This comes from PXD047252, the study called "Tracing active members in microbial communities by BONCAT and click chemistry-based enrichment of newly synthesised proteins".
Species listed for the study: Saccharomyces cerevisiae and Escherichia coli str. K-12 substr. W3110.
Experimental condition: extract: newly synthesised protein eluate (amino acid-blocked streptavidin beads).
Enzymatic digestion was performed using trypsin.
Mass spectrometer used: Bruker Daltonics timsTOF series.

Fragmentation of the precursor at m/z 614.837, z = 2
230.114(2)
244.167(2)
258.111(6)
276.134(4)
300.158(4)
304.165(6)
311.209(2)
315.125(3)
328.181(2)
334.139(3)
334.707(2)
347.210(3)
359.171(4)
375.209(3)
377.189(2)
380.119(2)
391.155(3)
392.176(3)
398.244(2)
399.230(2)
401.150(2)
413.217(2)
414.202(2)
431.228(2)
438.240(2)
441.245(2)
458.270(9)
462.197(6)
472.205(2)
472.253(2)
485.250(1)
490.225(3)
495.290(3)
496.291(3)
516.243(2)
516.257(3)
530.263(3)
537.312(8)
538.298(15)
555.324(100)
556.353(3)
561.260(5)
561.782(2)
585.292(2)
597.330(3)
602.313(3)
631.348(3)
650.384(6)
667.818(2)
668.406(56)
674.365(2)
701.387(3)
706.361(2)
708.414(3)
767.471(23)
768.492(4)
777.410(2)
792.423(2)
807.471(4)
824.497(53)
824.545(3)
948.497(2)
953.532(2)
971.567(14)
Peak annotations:
- y4, 458.27
- y5 +P, 555.32
- y6 +L, 668.41
- y6²⁺, 334.71
- y7 +V, 767.47
- y8 +G, 824.50
- y9 +F, 971.57
- b3 +ADA, 258.11
- b5 +FG, 462.20
- b6 +V, 561.26
- y4-NH3, 441.25
- y5-H2O, 537.31
- y5-NH3, 538.30
- y8-NH3, 807.47
- a3, 230.11
- internal AFG, 276.13
- internal FGV, 304.17
- internal DAF, 334.14
Putative peptide: ADAFGVLPPVSR, 99%
Modified residues: none
Calculated monoisotopic mass: 1227.6612 Da
Explained intensity: 73%
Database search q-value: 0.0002
Residues whose order the peaks leave open: A1-A3, P9-R12